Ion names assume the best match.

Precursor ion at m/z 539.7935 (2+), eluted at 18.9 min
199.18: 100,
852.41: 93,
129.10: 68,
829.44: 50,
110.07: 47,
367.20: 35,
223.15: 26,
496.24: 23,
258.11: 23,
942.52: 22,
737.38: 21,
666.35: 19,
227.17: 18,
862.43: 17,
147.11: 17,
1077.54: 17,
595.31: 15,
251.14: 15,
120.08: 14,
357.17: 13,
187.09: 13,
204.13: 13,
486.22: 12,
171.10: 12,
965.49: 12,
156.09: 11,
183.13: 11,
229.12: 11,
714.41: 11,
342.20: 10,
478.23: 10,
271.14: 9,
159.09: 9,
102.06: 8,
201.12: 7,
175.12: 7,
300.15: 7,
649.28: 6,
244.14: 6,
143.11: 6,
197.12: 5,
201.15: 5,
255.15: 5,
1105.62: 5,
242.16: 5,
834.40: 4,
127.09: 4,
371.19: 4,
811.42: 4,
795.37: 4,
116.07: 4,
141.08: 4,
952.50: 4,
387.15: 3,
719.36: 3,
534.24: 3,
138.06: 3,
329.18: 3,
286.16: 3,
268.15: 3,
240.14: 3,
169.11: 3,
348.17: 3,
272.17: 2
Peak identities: 204.13 = y2 | 367.20 = y3 | 496.24 = y4 | 595.31 = y5 | 666.35 = y6 | 737.38 = y7 | 852.41 = y8 | 965.49 = y9 | 342.20 = b3 | 129.10 = y1-H2O | 478.23 = y4-H2O | 834.40 = y8-H2O | 199.18 = a2 | 300.15 = internal IDA | 357.17 = internal DAAV | 371.19 = internal IDAA | 102.06 = imm E
Top hit: LIDAAVEYGK [99%]
Modified residues: none | Bond coverage: 8 of 9 | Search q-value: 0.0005 | Stretches of unproven order: G9-K10

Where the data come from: The digestion used trypsin.